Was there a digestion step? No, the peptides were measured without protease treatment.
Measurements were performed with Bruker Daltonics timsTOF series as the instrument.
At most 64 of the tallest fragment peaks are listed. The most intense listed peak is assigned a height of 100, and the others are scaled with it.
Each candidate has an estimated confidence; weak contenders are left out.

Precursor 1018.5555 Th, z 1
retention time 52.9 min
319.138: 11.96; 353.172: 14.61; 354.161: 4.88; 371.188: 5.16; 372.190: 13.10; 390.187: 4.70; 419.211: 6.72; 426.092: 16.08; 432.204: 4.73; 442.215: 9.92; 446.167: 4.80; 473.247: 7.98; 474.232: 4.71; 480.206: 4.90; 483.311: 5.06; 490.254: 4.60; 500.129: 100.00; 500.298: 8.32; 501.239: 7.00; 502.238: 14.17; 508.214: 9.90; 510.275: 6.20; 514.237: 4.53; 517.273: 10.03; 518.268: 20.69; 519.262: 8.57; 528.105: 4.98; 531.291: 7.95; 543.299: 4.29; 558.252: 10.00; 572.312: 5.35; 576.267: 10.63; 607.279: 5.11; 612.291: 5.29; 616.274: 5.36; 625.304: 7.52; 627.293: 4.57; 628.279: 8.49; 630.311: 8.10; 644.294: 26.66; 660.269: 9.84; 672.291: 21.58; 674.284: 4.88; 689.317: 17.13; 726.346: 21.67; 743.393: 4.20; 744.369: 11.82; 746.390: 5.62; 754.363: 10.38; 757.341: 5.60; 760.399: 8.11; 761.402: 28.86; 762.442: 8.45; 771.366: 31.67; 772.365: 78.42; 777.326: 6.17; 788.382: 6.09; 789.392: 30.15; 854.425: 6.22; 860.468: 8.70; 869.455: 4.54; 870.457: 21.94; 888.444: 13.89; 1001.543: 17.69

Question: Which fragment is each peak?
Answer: b3 +QEL = 371.188, b4 +F = 518.268, b6 +GN = 689.317, b7 +V = 788.382, b4-NH3 = 501.239, b5-NH3 = 558.252, b6-NH3 = 672.291, b7-NH3 = 771.366, b8-H2O = 869.455, b8-NH3 = 870.457, a7 = 760.399, parent-NH3 = 1001.543, internal-FGN = 319.138

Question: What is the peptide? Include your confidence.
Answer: QELFGNVVL
How sure: confident, 99%
Close rivals: n/a